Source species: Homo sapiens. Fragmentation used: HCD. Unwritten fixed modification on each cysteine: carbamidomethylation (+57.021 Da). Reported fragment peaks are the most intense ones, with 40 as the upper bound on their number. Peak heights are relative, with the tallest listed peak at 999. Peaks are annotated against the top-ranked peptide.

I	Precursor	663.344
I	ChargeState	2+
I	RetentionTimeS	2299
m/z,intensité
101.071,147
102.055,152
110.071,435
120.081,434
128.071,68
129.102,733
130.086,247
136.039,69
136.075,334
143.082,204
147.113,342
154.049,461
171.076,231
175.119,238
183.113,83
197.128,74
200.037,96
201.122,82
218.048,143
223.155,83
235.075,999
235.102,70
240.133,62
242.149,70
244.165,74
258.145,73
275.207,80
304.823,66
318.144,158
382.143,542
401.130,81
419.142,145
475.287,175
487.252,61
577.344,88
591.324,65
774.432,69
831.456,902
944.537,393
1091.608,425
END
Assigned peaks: 147.113 y1 +K; 275.207 y2 +K; 475.287 y4 +EA; 774.432 y7 +AVE; 831.456 y8 +G; 944.537 y9 +L; 1091.608 y10 +F; 235.075 b2 +SM[+15.9949]; 382.143 b3 +F; 129.102 y1-H2O; 130.086 y1-NH3; 171.076 b2-CH4SO; 318.144 b3-CH4SO; 242.149 LGA internal; 102.055 Imm-E; 120.081 Imm-F
Suggested sequence: SM[+15.9949]FLGAVEEAKK
Confidence: 0.99
Molecular formula: C58H96N14O19S
Explained intensity: 64%
Backbone bonds with an ion: 7 of 11
Neutral mass: 1324.673 Da
Residues the ladder does not order: S1-M2, A6-E8, E9-A10